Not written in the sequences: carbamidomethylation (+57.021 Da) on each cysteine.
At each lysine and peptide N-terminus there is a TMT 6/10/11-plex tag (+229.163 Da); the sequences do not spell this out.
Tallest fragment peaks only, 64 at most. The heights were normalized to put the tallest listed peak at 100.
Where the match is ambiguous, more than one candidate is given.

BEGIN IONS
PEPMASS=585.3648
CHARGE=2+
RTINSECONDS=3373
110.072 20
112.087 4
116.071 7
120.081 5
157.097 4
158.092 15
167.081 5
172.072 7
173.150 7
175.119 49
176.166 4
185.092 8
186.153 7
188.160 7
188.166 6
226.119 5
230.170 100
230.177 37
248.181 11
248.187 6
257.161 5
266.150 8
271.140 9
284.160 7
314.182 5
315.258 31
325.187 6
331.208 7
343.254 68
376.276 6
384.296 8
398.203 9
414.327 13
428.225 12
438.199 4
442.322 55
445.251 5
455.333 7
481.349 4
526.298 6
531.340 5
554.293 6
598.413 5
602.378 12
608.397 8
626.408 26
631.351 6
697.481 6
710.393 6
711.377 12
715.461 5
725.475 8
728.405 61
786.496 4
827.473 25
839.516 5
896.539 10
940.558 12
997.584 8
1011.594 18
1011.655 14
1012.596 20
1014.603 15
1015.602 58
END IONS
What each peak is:
- immonium R-NH3, 112.087
- int GV, 157.097
- y1-NH3, 158.092
- int PS-H2O, 167.081
- int NG, 172.072
- y1, 175.119
- int PS, 185.092
- intact tag, 230.170
- y2-NH3, 257.161
- int VPS-H2O, 266.150
- int VNG, 271.140
- int VPS, 284.160
- y3-NH3, 314.182
- a1, 315.258
- y3, 331.208
- b1, 343.254
- int PSVN, 398.203
- a2, 414.327
- y4-NH3, 428.225
- b2, 442.322
- y4, 445.251
- int PSVNGV, 554.293
- a4, 598.413
- b4-H2O, 608.397
- b4, 626.408
- y6, 631.351
- a5, 697.481
- y7-H2O, 710.393
- y7-NH3, 711.377
- b5, 725.475
- y7, 728.405
- y8, 827.473
- b6, 839.516
- b7, 896.539
Proposed peptide: LVPSVNGVR
Posterior probability: 99%
Lower-ranked matches: none
Mods: only the fixed ones | Calculated monoisotopic mass: 1168.7131 Da | Precursor mass error: +1.7 ppm | Backbone bonds with an ion: 8 of 8 | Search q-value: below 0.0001 | Species: Homo sapiens

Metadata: Source organism: Homo sapiens. Sample conditions: run type: fraction series; material: cells; fraction: 6. Cleaved with trypsin. The mass spectrometer used was Q Exactive HF, with HCD as the fragmentation method.